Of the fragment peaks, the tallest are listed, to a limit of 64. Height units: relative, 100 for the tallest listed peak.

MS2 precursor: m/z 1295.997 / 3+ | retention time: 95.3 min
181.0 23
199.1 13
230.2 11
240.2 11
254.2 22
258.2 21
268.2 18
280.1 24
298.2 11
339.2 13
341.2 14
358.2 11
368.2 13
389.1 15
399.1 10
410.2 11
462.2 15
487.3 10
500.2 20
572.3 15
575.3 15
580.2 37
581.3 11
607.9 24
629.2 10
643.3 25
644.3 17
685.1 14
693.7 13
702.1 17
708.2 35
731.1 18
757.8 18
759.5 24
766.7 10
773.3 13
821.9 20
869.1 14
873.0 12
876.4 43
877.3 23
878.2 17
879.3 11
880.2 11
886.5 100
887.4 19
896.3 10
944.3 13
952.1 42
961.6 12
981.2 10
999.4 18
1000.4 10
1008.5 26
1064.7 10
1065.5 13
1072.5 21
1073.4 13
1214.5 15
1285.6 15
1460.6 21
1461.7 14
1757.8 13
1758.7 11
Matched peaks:
b17++: 886.5
b8: 876.4
b18++: 952.1
b5: 580.2
b6: 708.2
b19++: 1008.5
b13++: 643.3
y7: 759.5
b12++: 607.9
b8 M+1: 877.3
b2: 254.2
y14: 1460.6
b10: 1072.5
b16++: 821.9
b15++: 757.8
b19-H2O++: 999.4
b12: 1214.5
y4: 462.2
b11++: 572.3
y5: 575.3
b13: 1285.6
y14 M+1: 1461.7
y17: 1757.8
b10 M+1: 1073.4
b3: 368.2
b14++: 693.7
y9: 961.6
b5 M+1: 581.3
y17 M+1: 1758.7
b9++: 487.3
Best candidate: RPNPDQPAPVAAATQQEMILPTVPDDATSDAIIMAIK [99%]
Theoretical neutral mass: 3884.9652 Da | Cleavages seen: 22 of 36

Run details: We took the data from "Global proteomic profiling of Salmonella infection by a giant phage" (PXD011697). The specimen is from Salmonella phage SPN3US. Experimental condition: material: cells; medium: M9CA medium with glucose. Proteins were subjected to digestion with trypsin. The peptides were measured on Orbitrap Fusion Lumos. Fragment tolerance: 0.5 m/z.